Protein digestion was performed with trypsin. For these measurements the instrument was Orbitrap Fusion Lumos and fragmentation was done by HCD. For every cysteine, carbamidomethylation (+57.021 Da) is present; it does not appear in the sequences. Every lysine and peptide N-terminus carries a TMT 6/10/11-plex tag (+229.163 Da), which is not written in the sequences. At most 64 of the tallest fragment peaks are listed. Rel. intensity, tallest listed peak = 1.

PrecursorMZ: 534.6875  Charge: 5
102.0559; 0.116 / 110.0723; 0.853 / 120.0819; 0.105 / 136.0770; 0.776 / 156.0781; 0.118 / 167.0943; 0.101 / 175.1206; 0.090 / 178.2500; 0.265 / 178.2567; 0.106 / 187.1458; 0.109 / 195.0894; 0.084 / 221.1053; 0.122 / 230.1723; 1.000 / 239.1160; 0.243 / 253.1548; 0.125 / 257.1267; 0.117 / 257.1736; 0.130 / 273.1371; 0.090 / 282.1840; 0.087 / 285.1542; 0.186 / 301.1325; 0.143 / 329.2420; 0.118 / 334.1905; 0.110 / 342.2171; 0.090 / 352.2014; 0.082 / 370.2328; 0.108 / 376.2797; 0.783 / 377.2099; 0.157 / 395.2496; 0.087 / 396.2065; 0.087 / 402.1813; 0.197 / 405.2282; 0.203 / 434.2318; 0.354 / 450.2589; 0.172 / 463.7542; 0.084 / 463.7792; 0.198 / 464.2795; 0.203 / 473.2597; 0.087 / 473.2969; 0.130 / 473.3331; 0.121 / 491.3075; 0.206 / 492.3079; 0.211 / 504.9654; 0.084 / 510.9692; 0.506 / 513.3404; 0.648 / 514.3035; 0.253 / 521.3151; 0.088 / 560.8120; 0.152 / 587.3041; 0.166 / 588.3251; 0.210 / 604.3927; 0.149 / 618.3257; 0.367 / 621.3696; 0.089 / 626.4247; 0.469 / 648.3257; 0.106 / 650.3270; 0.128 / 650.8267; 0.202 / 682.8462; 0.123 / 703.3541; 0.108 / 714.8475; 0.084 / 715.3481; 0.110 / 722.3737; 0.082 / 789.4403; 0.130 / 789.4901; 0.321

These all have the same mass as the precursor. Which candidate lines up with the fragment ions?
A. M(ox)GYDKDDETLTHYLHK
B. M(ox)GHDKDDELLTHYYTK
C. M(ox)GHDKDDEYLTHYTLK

Option A.

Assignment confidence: 0.99
Peak assignments: 230.1723 = tag ion; 110.0723 = Imm-H; 376.2797 = y1+; 136.0770 = Imm-Y; 513.3404 = y2+; 626.4247 = y3+; 434.2318 = b2+; 789.4901 = y4+; 514.3035 = y6++; 588.3251 = internal DKD; 464.2795 = y5++ 13C; 650.8267 = b7++ 13C; 463.7792 = y5++; 402.1813 = internal THY; 377.2099 = b1+; 257.1736 = y2++; 650.3270 = b7++; 102.0559 = Imm-E; 334.1905 = internal LTH-H2O; 715.3481 = b8++ 13C; 703.3541 = internal DKDD; 370.2328 = b2-CH4SO+; 648.3257 = b4-CH4SO+; 621.3696 = y8++; 395.2496 = y4++; 714.8475 = b8++; 352.2014 = internal LTH